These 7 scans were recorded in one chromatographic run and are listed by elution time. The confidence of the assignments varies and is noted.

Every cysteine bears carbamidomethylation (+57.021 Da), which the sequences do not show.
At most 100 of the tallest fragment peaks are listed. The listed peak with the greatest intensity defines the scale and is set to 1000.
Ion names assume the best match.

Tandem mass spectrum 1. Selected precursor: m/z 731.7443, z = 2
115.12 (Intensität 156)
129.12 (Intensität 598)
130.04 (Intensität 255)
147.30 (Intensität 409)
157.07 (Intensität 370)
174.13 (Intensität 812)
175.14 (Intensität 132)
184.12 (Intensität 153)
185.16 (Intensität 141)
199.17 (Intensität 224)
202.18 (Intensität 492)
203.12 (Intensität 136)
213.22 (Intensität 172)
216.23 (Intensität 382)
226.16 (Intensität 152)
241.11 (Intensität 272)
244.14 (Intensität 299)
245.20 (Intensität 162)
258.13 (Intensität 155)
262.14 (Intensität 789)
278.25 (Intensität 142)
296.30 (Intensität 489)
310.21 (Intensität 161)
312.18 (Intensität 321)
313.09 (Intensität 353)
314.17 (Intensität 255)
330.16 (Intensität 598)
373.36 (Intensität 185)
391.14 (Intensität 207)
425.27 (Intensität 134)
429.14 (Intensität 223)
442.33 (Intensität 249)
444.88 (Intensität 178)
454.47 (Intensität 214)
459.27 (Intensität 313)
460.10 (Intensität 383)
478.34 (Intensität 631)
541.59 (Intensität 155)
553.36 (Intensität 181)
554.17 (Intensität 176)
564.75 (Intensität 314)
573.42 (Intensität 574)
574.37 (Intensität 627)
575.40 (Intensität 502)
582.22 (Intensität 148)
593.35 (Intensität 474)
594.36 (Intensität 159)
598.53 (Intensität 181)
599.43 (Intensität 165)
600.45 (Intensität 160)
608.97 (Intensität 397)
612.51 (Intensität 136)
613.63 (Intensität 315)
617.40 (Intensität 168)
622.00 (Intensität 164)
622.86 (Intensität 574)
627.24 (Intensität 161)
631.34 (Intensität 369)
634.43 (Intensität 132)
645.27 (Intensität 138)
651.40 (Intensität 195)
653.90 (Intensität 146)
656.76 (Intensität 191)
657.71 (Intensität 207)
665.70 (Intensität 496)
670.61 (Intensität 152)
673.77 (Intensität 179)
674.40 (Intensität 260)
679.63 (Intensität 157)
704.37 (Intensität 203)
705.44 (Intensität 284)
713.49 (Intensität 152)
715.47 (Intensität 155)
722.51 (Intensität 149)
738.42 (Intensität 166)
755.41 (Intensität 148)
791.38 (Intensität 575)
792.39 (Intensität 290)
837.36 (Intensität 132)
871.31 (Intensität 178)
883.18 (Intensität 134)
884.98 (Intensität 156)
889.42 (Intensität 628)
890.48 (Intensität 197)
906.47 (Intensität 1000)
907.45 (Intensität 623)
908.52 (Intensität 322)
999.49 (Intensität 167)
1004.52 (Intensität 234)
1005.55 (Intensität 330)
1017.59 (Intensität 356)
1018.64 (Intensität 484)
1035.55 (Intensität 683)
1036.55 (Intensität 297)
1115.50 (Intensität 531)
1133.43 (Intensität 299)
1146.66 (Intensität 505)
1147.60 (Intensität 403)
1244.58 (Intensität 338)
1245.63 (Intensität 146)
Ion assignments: y1 +K 147.30, y2 +D 262.14, y3 +E 391.14, y4 +S 478.34, y5 +D 593.35, y7 +S[+79.9663]E 889.42, y8 +D 1004.52, y9 +E 1133.43, y10++ +Q 631.34, b2 +NS 202.18, b3 +Q 330.16, b4 +E 459.27, b5 +D 574.37, y1-H2O 129.12, y6-H2O 704.37, y7-H3PO4 791.38, y8-H3PO4 906.47, y9-H3PO4 1035.55, b2-H2O 184.12, b3-H2O 312.18, b4-NH3 442.33, a2 174.13, y5 iso1 594.36, y7-H3PO4 iso1 792.39, y7 iso1 890.48, y8-H3PO4 iso1 907.45, y9-H3PO4 iso1 1036.55
Top candidate: NSQEDS[+79.9663]EDSEDK (90%) / NSQEDSEDS[+79.9663]EDK (5%)
The site of the modification is ambiguous.
Precursor mass error: -2.7 ppm | Explained intensity: 41% | Cleavages seen: 9 of 11 | Protein's organism: Homo sapiens

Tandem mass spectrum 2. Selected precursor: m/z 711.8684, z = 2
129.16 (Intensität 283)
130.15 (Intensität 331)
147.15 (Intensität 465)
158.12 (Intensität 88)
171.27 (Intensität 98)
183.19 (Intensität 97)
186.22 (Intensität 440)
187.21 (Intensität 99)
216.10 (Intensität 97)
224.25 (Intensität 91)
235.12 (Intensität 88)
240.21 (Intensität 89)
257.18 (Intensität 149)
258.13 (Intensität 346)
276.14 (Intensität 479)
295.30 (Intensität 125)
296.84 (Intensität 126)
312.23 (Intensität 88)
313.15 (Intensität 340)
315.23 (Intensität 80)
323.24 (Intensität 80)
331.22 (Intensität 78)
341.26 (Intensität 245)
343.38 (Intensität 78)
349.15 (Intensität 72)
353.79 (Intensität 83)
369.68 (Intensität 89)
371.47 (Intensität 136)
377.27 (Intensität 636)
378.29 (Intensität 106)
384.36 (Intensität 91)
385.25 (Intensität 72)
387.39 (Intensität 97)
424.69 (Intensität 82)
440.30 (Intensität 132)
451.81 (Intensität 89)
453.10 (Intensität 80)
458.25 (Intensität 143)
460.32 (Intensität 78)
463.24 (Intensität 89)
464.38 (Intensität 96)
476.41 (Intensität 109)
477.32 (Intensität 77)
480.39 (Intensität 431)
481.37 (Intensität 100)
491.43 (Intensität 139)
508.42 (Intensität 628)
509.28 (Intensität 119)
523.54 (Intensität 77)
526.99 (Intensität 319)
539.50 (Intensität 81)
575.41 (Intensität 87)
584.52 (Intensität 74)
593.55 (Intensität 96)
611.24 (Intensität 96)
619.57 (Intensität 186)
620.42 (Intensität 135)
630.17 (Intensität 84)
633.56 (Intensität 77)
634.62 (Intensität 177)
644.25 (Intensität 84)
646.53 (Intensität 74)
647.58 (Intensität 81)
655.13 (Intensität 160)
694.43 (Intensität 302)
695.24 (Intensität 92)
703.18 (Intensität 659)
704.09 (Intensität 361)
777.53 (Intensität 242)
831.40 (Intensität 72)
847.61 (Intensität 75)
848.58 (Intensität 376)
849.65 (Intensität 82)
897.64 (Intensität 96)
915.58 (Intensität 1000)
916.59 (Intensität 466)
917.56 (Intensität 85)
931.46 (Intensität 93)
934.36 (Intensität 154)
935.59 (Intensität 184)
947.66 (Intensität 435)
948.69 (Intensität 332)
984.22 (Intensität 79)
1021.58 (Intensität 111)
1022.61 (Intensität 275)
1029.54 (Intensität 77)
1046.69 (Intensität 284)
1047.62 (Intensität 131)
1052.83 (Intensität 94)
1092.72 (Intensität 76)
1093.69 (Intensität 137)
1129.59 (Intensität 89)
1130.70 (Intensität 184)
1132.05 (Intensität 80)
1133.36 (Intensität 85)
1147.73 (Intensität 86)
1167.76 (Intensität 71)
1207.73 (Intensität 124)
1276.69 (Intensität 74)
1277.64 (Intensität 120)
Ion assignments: y1 +K 147.15, y2 +E 276.14, y3 +T 377.27, y4 +V 476.41, y5 +V 575.41, y6 +A 646.53, y9 +PTA 915.58, y10 +H 1052.83, y10++ 526.99, y12++ +AN 619.57, b2 +GQ 186.22, b3 +A 257.18, b4 +N 371.47, b5 +H 508.42, b8 +PTA 777.53, b9 +A 848.58, b10 +V 947.66, b11 +V 1046.69, b12 +T 1147.73, b13 +E 1276.69, y1-H2O 129.16, y9-H2O 897.64, b3-NH3 240.21, b5-NH3 491.43, b9-NH3 831.40, b11-NH3 1029.54, b12-NH3 1130.70, a2 158.12, a4 343.38, a5 480.39, parent-H2O++ 703.18, y3 iso1 378.29, b5 iso1 509.28, b9 iso1 849.65, y9 iso1 916.59, b10 iso1 948.69, b11 iso1 1047.62
Top candidate: GQANHPTAAVVTEK (99%)
Precursor mass error: -2.8 ppm | Explained intensity: 56% | Cleavages seen: 10 of 13 | Protein's organism: Homo sapiens

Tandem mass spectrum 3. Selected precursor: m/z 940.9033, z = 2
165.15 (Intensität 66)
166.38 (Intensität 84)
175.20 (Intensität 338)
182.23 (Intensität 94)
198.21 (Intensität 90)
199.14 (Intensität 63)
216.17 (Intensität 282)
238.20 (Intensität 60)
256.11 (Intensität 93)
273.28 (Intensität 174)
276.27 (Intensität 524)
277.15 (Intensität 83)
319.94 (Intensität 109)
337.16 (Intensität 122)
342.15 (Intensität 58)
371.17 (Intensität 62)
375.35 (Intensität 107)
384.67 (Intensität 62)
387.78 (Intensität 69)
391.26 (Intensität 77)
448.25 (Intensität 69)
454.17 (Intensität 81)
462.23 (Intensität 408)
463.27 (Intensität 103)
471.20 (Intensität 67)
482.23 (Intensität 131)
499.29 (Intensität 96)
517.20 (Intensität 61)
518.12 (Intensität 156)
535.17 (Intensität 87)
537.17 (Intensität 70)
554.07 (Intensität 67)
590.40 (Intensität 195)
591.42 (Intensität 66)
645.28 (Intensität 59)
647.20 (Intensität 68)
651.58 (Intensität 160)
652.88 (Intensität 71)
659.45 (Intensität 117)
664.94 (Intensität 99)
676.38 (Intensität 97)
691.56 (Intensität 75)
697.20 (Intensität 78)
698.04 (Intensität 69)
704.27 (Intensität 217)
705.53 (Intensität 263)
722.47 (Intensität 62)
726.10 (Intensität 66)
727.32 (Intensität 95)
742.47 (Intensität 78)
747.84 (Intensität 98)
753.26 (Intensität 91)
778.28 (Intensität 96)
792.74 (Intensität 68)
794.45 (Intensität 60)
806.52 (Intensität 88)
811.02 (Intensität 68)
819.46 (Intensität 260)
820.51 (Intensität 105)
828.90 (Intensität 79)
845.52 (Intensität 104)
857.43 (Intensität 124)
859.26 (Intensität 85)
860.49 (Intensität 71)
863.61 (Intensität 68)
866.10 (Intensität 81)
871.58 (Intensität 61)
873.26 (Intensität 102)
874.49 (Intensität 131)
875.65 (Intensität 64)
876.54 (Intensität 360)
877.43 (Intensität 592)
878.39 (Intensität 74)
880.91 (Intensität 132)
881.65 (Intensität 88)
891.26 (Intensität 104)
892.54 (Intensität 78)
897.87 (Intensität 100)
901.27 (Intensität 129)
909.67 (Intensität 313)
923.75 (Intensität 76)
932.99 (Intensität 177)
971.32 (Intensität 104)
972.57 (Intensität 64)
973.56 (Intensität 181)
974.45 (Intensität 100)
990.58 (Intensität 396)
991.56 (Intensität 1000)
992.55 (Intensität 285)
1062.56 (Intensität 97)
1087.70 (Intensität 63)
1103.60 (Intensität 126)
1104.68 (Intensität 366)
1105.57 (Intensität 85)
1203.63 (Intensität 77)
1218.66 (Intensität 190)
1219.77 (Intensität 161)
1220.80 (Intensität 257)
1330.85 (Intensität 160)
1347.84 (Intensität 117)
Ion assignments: y1 +R 175.20, y2 +T 276.27, y3 +V 375.35, y4 +S 462.23, y5 +Q 590.40, y7 +N[+0.9840]N 819.46, y8 +G 876.54, y9 +N 990.58, y10 +L 1103.60, y11 +D 1218.66, b2 +SQ 216.17, b3 +G 273.28, b5 +DM[+15.9949] 535.17, b7 +QD 778.28, b10 +LNG 1062.56, y9-H2O 972.57, y9-NH3 973.56, b2-H2O 198.21, b3-NH3 256.11, b4-NH3 371.17, b5-H2O 517.20, b6-H2O 645.28, b8-NH3 874.49, y4 iso1 463.27, y5 iso1 591.42, y7 iso1 820.51, b8-NH3 iso1 875.65, y9-NH3 iso1 974.45, y11 iso1 1219.77
Top candidate: SQGDM[+15.9949]QDLNGN[+0.9840]NQSVTR (55%) / SQGDM[+15.9949]QDLNGNN[+0.9840]QSVTR (40%)
The site of the modification is ambiguous.
Protein's organism: Homo sapiens

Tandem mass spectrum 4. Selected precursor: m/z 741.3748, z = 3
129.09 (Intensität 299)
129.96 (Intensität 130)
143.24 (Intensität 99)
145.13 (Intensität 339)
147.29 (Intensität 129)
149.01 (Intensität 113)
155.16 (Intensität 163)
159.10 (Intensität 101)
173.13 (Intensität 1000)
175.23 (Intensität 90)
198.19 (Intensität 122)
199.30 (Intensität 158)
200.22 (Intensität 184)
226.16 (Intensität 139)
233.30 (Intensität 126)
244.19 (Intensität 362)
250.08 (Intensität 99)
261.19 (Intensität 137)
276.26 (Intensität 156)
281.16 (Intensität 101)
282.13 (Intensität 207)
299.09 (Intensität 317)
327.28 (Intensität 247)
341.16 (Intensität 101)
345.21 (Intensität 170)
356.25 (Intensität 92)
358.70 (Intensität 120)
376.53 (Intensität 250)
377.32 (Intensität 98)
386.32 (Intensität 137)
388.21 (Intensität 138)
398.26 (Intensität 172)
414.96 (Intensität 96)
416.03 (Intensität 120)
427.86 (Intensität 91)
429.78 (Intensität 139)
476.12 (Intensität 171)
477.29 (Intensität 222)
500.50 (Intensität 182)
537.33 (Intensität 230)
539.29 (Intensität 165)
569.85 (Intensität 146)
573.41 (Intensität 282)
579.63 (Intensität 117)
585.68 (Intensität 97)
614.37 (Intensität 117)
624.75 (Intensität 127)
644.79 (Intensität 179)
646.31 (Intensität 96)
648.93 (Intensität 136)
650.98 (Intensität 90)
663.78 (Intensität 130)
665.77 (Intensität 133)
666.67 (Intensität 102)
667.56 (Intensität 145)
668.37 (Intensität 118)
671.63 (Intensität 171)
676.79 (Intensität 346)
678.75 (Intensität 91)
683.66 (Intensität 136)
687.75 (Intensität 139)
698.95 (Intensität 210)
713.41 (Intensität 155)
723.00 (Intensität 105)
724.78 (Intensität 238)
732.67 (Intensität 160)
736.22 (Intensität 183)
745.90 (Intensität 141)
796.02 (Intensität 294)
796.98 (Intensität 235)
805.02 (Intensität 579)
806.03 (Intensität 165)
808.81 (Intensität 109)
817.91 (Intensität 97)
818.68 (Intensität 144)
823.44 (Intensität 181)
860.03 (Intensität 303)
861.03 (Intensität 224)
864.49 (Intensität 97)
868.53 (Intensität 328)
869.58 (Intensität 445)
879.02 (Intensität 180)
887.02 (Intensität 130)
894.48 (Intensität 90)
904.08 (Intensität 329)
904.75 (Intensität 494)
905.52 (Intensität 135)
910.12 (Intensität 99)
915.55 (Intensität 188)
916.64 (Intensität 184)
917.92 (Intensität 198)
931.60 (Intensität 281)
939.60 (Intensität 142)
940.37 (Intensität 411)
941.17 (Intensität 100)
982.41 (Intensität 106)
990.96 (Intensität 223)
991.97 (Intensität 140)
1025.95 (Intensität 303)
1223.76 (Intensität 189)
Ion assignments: y1 +K 147.29, y2 +E 276.26, y4 +VT 476.12, y6 +AV 646.31, y9 +PTA 915.55, y13++ 683.66, y17++ 868.53, y18++ +A 904.08, y19++ +A 939.60, y21++ +AT 1025.95, b2 +TA 173.13, b3 +A 244.19, b4 +T 345.21, b13++ 585.68, y1-H2O 129.09, b3-H2O 226.16, a2 145.13
Top candidate: TAATAAQQGGQANHPTAAVVTEK (99%)
Precursor mass error: -2.8 ppm | Explained intensity: 23% | Cleavages seen: 12 of 22 | Protein's organism: Homo sapiens

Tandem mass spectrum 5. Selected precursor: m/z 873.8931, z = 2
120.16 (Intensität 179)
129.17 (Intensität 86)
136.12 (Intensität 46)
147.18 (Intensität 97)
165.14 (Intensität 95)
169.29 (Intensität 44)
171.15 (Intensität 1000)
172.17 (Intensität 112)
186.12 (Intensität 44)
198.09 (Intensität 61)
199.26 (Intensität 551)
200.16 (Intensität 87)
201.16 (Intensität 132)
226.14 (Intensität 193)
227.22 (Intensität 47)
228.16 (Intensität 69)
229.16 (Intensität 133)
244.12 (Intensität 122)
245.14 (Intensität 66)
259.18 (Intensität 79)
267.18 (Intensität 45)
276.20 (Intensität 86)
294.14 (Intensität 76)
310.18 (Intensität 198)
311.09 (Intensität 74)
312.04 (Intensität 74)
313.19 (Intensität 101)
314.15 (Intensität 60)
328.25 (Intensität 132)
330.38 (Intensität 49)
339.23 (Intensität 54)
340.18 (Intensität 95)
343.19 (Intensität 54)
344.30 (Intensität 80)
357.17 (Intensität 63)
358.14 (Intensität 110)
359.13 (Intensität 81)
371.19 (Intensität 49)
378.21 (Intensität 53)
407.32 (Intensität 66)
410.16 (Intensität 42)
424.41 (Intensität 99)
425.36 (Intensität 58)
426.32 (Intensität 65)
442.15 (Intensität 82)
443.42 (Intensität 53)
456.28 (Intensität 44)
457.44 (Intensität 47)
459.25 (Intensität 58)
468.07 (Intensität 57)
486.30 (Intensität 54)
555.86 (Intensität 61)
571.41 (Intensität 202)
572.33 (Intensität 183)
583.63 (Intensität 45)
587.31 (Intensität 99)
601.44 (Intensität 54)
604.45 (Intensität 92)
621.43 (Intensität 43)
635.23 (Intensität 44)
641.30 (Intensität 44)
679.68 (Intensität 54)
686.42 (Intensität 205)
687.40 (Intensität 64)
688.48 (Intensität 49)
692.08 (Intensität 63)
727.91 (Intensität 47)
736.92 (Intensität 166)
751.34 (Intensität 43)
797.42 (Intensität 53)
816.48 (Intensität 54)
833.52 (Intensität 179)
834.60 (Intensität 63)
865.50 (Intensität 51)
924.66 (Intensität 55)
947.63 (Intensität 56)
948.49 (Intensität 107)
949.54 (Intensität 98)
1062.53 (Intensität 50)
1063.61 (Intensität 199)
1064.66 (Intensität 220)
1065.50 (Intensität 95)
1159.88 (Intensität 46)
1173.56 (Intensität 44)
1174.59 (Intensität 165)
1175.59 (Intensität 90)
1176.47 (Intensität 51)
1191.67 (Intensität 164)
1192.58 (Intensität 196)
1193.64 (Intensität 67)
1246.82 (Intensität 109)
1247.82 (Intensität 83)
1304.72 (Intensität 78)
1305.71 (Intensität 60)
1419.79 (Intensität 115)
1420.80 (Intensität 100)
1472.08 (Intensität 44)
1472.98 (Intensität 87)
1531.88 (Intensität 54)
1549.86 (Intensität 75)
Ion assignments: y1 +K 147.18, y3 +NY 424.41, y4 +F 571.41, y5 +D 686.42, y6 +F 833.52, y7 +D 948.49, y8 +D 1063.61, y9 +Q 1191.67, y10 +L 1304.72, y11 +N[+0.9840] 1419.79, b2 +VV 199.26, b3 +E 328.25, b4 +N[+0.9840] 443.42, y1-H2O 129.17, y3-NH3 407.32, y6-NH3 816.48, y9-H2O 1173.56, y9-NH3 1174.59, y9-H2O++ 587.31, b4-NH3 426.32, a2 171.15, y2 or b3-H2O 310.18, imm. F 120.16, imm. Y 136.12, y5 iso1 687.40, y6 iso1 834.60, y9-NH3 iso1 1175.59, y11 iso1 1420.80
Top candidate: VVEN[+0.9840]LQDDFDFNYK (85%) / VVENLQ[+0.9840]DDFDFNYK (10%)
The site of the modification is ambiguous.
Precursor mass error: -3.9 ppm | Explained intensity: 45% | Cleavages seen: 11 of 13 | Protein's organism: Homo sapiens

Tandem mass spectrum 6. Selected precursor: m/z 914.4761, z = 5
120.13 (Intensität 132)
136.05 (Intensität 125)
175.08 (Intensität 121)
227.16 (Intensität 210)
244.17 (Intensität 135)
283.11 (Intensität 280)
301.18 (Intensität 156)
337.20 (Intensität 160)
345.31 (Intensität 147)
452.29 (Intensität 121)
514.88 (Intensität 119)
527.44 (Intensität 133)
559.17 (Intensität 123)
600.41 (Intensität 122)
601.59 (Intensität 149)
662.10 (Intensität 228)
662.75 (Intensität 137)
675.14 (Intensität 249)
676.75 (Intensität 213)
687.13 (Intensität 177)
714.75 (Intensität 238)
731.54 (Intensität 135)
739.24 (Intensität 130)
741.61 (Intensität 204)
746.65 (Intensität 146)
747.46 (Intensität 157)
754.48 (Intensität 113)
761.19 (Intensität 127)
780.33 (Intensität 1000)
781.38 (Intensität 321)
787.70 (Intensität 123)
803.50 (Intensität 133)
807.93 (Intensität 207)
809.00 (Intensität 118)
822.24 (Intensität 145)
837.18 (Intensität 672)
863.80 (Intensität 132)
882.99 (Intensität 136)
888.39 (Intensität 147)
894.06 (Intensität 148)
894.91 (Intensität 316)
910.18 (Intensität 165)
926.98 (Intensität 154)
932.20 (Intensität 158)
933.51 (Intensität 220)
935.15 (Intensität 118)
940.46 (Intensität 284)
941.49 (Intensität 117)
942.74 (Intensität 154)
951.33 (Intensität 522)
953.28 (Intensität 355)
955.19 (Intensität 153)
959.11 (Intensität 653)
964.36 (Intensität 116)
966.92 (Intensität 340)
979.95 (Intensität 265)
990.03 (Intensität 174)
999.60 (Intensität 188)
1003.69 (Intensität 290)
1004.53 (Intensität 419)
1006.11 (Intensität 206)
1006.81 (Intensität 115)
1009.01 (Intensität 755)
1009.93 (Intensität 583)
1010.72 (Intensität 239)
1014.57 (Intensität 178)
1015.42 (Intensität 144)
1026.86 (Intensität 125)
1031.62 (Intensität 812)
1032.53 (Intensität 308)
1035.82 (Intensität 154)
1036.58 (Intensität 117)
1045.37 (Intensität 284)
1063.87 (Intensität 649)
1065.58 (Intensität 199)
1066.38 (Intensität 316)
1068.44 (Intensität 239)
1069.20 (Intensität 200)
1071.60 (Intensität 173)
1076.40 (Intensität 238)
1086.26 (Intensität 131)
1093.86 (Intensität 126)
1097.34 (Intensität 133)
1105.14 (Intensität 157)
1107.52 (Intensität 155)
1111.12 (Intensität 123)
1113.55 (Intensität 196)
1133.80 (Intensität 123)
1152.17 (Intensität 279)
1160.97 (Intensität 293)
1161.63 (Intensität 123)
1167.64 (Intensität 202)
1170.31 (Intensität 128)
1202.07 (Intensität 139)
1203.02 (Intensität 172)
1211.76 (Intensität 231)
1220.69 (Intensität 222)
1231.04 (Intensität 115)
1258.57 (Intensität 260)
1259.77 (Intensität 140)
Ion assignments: -
Top candidate: no peptide assigned

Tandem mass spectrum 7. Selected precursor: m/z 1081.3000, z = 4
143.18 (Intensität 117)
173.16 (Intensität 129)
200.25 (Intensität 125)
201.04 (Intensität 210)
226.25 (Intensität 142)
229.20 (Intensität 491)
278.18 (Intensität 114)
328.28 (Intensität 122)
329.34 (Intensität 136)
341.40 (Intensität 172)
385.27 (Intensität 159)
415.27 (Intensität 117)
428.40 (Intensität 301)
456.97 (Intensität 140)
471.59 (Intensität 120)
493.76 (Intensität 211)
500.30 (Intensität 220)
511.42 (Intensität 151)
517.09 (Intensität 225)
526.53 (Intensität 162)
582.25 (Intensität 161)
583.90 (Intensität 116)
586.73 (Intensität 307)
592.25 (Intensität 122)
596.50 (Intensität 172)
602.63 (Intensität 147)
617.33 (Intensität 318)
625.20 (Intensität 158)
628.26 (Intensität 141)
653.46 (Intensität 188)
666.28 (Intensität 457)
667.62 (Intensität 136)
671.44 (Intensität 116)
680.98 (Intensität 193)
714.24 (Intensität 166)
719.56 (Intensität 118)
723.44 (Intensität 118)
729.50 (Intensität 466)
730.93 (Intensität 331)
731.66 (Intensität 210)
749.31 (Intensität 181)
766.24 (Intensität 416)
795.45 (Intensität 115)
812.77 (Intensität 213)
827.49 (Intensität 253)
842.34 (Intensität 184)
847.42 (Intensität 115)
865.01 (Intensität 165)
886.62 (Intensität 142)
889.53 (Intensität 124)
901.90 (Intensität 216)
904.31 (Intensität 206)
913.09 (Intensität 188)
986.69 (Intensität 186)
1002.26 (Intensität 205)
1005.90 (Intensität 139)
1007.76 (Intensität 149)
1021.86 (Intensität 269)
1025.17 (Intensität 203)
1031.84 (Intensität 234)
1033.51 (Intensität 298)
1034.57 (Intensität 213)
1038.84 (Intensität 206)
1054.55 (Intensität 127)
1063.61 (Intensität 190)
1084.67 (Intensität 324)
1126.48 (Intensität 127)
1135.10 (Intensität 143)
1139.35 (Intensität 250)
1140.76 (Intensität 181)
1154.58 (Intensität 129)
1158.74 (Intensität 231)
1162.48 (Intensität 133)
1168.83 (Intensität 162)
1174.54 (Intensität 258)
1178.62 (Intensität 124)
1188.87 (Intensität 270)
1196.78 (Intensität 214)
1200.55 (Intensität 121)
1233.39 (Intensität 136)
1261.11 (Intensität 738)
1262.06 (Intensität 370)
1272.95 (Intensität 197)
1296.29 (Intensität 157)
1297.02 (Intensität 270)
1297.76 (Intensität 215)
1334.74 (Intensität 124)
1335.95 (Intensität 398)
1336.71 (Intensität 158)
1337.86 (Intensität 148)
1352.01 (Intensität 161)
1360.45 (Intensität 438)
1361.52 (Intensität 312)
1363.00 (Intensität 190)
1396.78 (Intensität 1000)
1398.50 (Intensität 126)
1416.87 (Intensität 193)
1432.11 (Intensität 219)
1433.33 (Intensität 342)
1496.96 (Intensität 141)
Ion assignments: y7 729.50, y12 1334.74, y20++ 1139.35, y21++ +D 1196.78, y23++ +GA 1261.11, y24++ +A 1296.29, y25++ +E 1360.45, y27++ +AA 1432.11, y30+++ +AVQ 1054.55, b2 +VE 229.20, b3 +V 328.28, b5 +EC 617.33, b8 +SSL 904.31, y3-H2O 341.40
Top candidate: VEVECSSLQEAVQAAEAGADLVLLDNFKPEELHPTATVLK via the M+1 peak (70%) / VEVECSSLQEAVQAAEAGADLVLLDN[+0.9840]FKPEELHPTATVLK (10%) / VEVECSSLQ[+0.9840]EAVQAAEAGADLVLLDNFKPEELHPTATVLK (10%) / anything else (10%)
Protein's organism: Homo sapiens

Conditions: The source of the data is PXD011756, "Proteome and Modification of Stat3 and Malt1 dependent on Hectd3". Source species: Homo sapiens. Conditions of this sample: strain: HEK293T; material: cells; treatment: Xpress-Hectd3 co-transfection; bait: Flag-Stat3 with HA-ubiquitin; extract: anti-Flag immunoprecipitation. enzyme=trypsin. Fragmentation was carried out by HCD, with LTQ FT as the instrument. MS2 resolution: low (0.5 m/z tolerance).